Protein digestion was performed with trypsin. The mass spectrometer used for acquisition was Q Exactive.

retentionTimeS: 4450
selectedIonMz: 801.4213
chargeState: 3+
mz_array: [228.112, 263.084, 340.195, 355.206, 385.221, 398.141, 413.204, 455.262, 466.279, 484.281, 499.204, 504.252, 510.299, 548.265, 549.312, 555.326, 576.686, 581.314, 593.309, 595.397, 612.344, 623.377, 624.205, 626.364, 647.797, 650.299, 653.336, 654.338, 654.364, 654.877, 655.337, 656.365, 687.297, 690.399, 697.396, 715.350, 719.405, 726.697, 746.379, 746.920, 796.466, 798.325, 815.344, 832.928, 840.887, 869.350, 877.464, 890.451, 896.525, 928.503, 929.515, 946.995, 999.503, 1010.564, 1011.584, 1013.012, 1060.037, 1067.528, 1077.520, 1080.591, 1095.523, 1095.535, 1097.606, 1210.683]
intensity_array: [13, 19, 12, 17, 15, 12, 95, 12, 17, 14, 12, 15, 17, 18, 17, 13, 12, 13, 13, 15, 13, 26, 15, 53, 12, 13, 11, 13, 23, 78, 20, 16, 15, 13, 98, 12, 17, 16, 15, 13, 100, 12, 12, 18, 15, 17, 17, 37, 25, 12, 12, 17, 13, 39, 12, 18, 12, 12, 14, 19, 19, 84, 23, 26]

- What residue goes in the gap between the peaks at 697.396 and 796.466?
  Measured gap 99.070 versus residue mass 99.068: a match to valine (V).

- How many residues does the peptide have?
  25 residues long.

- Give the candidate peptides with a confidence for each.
  LLGPELDGN[Deamidated]GGAPLSDVVAAVTAHK (prob. 0.95)

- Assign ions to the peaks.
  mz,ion
340.195,y7-H2O^2+
355.206,y3
413.204,PLSD internal
510.299,b5
549.312,y11^2+
555.326,y5
623.377,b6
626.364,y6
654.364,y13^2+
697.396,y7
746.920,y16^2+
796.466,y8
832.928,y18^2+
890.451,y19^2+
946.995,y20^2+
1010.564,y10
1060.037,y22^2+
1077.520,b12-H2O
1095.535,b12
1097.606,y11
1210.683,y12

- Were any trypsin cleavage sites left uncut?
  No site was missed.

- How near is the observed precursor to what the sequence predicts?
  The calculated value is m/z 801.4236, and the resulting error is -2.8 ppm.

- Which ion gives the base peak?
  The peak at m/z 796.466 is assigned to y8, which represents the last 8 residues (VAAVTAHK), charge 1+.